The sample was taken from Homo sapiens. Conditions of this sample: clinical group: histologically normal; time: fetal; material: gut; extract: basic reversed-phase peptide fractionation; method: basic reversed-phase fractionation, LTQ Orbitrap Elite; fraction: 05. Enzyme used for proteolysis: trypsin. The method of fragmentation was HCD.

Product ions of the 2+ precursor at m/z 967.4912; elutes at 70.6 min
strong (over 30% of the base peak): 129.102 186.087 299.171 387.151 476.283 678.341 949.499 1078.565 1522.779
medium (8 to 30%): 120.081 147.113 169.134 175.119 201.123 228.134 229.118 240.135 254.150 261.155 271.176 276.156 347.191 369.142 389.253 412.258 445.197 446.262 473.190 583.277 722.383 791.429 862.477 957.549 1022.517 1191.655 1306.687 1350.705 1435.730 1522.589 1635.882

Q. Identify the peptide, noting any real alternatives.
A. ANLISEDIESAISDSKGGK (0.99)

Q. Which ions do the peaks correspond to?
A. b3 (299.171), b2 (186.087), y1-18 (129.102), y5 (476.283), y7 (678.341), y10 (949.499), y8 (791.429), y3 (261.155), y1 (147.113), int. IS (201.123), int. NL (228.134), y9 (862.477), y4 (389.253), b4 (412.258), a3 (271.176), int. ISED (445.197), int. DI (229.118)

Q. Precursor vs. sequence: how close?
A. Theoretical m/z = 967.4893, thus error = +2.0 ppm.

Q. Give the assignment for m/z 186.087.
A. Peak m/z 186.087 -> b2: the first 2 residues (AN), charge 1+.